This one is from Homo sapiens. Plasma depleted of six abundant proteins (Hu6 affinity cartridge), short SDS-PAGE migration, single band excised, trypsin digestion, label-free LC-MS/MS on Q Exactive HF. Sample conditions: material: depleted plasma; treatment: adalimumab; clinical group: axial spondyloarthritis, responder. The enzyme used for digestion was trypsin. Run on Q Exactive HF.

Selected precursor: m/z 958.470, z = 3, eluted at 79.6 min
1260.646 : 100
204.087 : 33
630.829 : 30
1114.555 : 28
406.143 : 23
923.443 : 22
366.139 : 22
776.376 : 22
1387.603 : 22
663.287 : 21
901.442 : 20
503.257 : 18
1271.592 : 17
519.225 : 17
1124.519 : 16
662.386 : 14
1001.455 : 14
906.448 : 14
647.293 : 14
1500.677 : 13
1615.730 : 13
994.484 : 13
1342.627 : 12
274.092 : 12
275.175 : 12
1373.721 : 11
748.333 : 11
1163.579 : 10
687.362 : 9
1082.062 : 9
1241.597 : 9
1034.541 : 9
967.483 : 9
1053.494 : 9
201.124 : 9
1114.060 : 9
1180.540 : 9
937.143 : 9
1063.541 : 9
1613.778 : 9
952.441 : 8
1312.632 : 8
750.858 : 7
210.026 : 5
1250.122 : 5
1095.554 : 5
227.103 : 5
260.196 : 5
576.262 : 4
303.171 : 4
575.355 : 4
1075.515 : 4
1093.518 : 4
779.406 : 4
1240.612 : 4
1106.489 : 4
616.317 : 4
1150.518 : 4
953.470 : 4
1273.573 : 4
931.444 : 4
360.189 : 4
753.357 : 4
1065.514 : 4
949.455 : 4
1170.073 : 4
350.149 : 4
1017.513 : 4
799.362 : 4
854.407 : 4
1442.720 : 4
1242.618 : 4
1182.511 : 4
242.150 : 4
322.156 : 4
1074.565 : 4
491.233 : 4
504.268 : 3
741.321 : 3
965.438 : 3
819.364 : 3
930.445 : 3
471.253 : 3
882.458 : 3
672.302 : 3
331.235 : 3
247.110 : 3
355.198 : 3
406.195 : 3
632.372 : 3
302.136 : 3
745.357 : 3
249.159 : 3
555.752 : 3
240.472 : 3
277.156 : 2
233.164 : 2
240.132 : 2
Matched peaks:
y2 +LK 260.196
y3 +A 331.235
y5 +PF 575.355
y6 +S 662.386
y8 +ED 906.448
y9 +K 1034.541
y10 +E 1163.579
y11 +P 1260.646
y11(2+) 630.829
y12 +L 1373.721
y12(2+) 687.362
y15(2+) +YNI 882.458
y18(2+) +SM(ox)K 1063.541
y19(2+) +T 1114.060
b3 +C(pyrocam)VY 406.143
b4 +L 519.225
b5 +Q 647.293
b6 +T 748.333
b9(2+) +SM(ox)K 555.752
b10 +Y 1273.573
b11 +N 1387.603
b12 +I 1500.677
b12(2+) 750.858
b13 +L 1613.778
y9-NH3 1017.513
y11-H2O 1242.618
y19-CH4SO(2+) 1082.062
a4 491.233
prec-CH4SO(3+) 937.143
int PEK 355.198
Candidates, best first:
1. C(pyrocam)VYLQTSM(ox)KYNILPEKEDSPFALK (confidence 0.70)
Precursor neutral mass: 2872.388 Da